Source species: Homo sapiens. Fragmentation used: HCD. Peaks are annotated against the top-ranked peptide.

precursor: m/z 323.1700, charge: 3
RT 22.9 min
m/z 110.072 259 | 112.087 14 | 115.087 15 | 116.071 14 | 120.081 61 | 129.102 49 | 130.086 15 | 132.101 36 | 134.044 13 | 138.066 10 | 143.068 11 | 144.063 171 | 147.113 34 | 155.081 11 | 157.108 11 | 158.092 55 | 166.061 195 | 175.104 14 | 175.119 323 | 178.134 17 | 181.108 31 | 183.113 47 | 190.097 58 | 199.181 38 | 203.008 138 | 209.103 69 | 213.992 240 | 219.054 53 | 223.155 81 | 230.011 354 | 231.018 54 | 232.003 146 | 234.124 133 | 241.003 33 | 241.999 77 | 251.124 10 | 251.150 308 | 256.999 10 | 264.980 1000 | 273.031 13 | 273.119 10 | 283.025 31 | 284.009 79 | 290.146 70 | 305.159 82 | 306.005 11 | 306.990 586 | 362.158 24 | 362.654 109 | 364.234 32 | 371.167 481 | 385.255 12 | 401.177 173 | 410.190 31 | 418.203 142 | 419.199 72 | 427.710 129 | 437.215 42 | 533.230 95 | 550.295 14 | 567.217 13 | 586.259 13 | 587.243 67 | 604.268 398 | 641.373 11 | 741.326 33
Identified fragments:
175.119: y(1) +R
290.146: y(2) +D
418.203: y(3) +Q
533.230: y(4) +D
604.268: y(5) +A
741.326: y(6) +H
371.167: y(6)++
427.710: y(7)++ +I
364.234: b(3) +LIH
550.295: b(5) +AD
157.108: y(1)-H2O
158.092: y(1)-NH3
273.119: y(2)-NH3
401.177: y(3)-NH3
586.259: y(5)-H2O
587.243: y(5)-NH3
362.158: y(6)-H2O++
362.654: y(6)-NH3++
419.199: y(7)-NH3++
199.181: a(2)
437.215: internal IHAD
110.072: Imm-H
112.087: Imm-R-NH3
Candidate: LIHADQDR, probability 0.99
Modifications: none
Monoisotopic mass: 966.4883 Da
Share of listed intensity explained: 37%
Taxon: Homo sapiens
Residues whose order the peaks leave open: none